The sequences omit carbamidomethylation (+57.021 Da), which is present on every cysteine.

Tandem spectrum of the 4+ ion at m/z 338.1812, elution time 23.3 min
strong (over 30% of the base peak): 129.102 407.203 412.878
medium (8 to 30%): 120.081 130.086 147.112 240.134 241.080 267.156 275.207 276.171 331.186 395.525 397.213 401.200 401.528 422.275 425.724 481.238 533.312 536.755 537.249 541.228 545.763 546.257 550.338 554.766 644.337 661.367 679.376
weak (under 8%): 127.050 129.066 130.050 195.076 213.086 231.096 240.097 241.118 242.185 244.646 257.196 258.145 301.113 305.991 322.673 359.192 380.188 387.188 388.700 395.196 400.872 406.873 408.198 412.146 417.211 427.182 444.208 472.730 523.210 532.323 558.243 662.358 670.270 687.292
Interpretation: LKEEGNEQFKK - 99%
Calculated monoisotopic mass: 1348.6987 Da | Error: -2.2 ppm | Share of listed intensity explained: 63% | Observed mass: 1348.696 Da | Residues the ladder does not order: none
Identified fragments:
120.081 imm. F
129.102 y1-H2O
130.086 y1-NH3
147.112 y1
240.134 int KE-H2O
242.185 b2
257.196 y2-H2O
258.145 int KE
267.156 y4-NH3^2
275.207 y2
276.171 int FK
301.113 int EGN
331.186 y5-H2O^2
387.188 int KEE
388.700 y6-NH3^2
397.213 y6^2
412.878 y10^3
417.211 y7-NH3^2
422.275 y3
425.724 y7^2
444.208 int KEEG
481.238 y8-H2O^2
532.323 y4-H2O
533.312 y4-NH3
545.763 y9-H2O^2
546.257 y9-NH3^2
550.338 y4
554.766 y9^2
661.367 y5-H2O
679.376 y5

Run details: The sample is from Homo sapiens. Enzymatic digestion was performed using trypsin. Note that fragmentation was by HCD.